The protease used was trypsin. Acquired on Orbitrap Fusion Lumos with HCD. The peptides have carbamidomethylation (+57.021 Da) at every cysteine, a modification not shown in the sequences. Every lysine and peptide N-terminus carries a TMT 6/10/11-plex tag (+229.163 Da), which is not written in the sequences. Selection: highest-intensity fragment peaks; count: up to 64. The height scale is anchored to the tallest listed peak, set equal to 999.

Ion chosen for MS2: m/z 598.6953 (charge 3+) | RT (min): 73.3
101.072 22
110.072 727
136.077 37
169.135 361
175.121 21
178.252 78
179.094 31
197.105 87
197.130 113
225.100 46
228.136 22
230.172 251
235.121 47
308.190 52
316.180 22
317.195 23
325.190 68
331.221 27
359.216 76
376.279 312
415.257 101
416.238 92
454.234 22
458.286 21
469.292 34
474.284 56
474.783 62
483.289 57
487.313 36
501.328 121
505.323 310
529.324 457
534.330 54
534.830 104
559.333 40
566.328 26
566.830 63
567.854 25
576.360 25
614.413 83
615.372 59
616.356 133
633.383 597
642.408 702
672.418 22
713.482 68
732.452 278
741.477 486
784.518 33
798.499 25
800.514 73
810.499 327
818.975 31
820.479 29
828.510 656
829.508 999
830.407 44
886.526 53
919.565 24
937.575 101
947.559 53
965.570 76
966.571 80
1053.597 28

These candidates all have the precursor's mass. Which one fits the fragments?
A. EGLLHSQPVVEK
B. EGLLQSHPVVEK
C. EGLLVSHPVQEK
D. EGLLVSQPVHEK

Option C. In terms of matched b and y ions, the counts are 8 for A, 10 for B, 17 for C and 11 for D.

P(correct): 99%
Matched peaks:
- 829.508: y5+
- 110.072: imm. H
- 642.408: b4+
- 828.510: b6+
- 633.383: y3+
- 741.477: b5+
- 529.324: b3+
- 169.135: int PV-CO
- 810.499: b6-H2O+
- 376.279: y1+
- 505.323: y2+
- 732.452: y4+
- 230.172: whole tag
- 616.356: y3-NH3+
- 501.328: a3+
- 197.130: int PV
- 937.575: a7+
- 415.257: y5++
- 416.238: b2+
- 197.105: int SH-CO
- 614.413: a4+
- 966.571: y6+
- 359.216: b1+
- 965.570: b7+
- 800.514: a6+
- 325.190: int PVQ
- 713.482: a5+
- 474.783: y6-H2O++
- 615.372: y3-H2O+
- 483.289: b7++
- 474.284: b7-H2O++
- 947.559: b7-H2O+
- 308.190: y3-H2O++
- 235.121: int HP
- 225.100: int SH
- 487.313: y2-H2O+
- 1053.597: y7+
- 331.221: a1+
- 317.195: y3++
- 228.136: int VQ
- 454.234: int PVQE
- 101.072: imm. Q